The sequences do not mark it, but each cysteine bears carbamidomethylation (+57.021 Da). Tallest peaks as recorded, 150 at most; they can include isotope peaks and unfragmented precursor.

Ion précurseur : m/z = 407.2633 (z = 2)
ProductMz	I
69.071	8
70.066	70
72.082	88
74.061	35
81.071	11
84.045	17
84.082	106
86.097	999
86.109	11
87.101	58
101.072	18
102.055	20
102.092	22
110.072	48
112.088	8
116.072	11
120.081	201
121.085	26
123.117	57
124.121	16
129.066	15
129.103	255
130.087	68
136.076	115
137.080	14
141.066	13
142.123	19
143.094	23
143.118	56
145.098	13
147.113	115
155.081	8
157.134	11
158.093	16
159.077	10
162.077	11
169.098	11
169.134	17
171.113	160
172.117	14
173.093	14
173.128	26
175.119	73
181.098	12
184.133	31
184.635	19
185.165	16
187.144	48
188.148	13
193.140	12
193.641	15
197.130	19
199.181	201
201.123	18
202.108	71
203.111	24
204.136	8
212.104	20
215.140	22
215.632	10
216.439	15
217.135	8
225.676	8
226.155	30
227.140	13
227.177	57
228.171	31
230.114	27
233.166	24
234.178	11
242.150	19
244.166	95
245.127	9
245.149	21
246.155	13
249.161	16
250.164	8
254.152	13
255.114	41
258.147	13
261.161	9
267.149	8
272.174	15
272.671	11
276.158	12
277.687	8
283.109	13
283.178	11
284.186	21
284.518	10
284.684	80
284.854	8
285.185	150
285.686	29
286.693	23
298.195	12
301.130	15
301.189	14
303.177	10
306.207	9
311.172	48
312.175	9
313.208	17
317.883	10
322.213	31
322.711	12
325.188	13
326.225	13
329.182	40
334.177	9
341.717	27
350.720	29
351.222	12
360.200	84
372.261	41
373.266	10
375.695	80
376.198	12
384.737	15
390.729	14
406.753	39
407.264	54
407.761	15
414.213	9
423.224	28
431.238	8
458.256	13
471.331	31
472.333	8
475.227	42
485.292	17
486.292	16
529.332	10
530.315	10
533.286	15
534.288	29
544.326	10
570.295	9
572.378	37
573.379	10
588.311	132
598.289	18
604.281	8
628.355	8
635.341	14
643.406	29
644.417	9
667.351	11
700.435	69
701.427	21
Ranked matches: {"LGATVKPK": "99%"}
Calculated monoisotopic mass: 812.5120 Da; Precursor mass error: +0.1 ppm; Backbone bonds with an ion: 7 of 7; Taxon: Ectocarpus siliculosus; Neutral mass: 812.512 Da; Peptide ends: one end was not made by the enzyme; Residues the ladder does not order: none
Peak identities:
70.066 P immonium
72.082 V immonium
74.061 T immonium
84.082 K-NH3 immonium
86.097 L/I immonium
87.101 L/I immonium isotope
101.072 GA-CO internal
129.066 GA internal
129.103 y1-H2O
130.087 y1-NH3
143.118 a2
145.098 AT-CO internal
147.113 y1
155.081 AT-H2O internal
171.113 b2
172.117 b2 isotope
173.093 AT internal
173.128 TV-CO internal
201.123 TV internal
212.104 GAT-H2O internal
226.155 y2-H2O
227.140 y2-NH3
228.171 VK internal
230.114 GAT internal
242.150 b3
244.166 y2
277.687 y5-H2O 2+
313.208 y6-H2O 2+
322.213 y6 2+
325.188 b4-H2O
329.182 GATV internal
341.717 y7-H2O 2+
350.720 y7 2+
351.222 y7 2+ isotope
372.261 y3
373.266 y3 isotope
407.264 precursor 2+
471.331 y4
472.333 y4 isotope
572.378 y5
573.379 y5 isotope
700.435 y7

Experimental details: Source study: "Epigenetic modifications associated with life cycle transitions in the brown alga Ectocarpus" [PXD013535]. Organism: Ectocarpus siliculosus. Sample conditions: strain: Ec32; material: histones from isolated nuclei; extract: acid-extracted histones, SDS-PAGE gel band, protease digest. Protease: trypsin. Mass spectrometer Q Exactive HF-X, fragmentation HCD.